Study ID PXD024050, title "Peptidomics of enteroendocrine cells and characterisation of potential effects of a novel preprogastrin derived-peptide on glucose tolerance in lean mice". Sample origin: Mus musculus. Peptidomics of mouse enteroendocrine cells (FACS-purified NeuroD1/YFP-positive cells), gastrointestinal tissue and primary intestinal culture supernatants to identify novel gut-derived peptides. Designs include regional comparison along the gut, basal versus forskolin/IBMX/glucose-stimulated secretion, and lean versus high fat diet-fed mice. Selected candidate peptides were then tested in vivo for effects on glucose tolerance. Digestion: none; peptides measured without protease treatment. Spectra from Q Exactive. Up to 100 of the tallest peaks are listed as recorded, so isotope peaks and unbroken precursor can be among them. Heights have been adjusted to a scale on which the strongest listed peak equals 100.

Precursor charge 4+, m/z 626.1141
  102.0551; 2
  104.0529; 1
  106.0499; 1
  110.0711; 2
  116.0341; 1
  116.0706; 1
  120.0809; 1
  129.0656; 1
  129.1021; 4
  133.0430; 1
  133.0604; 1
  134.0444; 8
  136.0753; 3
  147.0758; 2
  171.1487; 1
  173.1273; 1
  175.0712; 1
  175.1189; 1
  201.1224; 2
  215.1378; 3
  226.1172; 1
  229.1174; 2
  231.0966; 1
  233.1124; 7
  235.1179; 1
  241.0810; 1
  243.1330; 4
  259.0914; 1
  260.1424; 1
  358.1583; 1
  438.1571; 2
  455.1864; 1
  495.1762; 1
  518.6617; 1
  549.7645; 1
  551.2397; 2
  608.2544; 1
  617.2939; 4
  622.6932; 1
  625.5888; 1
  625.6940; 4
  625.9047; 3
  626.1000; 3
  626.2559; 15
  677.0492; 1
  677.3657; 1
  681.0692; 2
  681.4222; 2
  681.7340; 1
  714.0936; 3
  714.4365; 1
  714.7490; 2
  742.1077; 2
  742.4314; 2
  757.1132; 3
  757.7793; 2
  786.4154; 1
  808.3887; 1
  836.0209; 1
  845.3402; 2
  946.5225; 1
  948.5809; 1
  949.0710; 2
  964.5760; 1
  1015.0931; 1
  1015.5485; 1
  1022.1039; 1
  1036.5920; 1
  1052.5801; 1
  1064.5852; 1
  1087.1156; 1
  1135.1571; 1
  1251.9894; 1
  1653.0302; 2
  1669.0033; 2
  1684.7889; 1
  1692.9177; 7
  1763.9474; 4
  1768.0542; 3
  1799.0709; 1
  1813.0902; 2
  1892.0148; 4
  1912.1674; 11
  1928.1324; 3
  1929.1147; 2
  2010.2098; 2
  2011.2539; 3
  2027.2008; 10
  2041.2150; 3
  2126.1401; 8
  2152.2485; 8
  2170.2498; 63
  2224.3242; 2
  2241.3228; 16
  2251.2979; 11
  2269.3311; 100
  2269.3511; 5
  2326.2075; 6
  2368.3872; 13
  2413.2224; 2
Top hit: LEMKDIKKTRKIKTVVEEVVD (confidence 0.90)
Modified residues: none
Molecular formula: C110H197N29O34S
Calculated mass: 2500.4298 Da
Intensity explained: 64%
Bond coverage: 8 of 20
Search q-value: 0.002
Protein's organism: Mus musculus
What each peak is: imm(E) (102.06) | imm(M) (104.05) | y1-18 (116.03) | y1 (134.04) | int(TV-28) (173.13) | int(TV) (201.12) | a2 (215.14) | int(DI) (229.12) | int(EE-28) (231.10) | y2 (233.11) | int(EE-18) (241.08) | b2 (243.13) | int(EE) (259.09) | int(MK) (260.14) | int(VEE) (358.16) | b5 (617.29) | b17^3 (681.07) | b19^3 (757.11) | b19^2 (1135.16) | b15 (1813.09) | b16 (1912.17) | b17 (2041.22) | b18-18 (2152.25) | b18 (2170.25) | a19 (2241.32) | b19-18 (2251.30) | b19 (2269.33) | b20 (2368.39)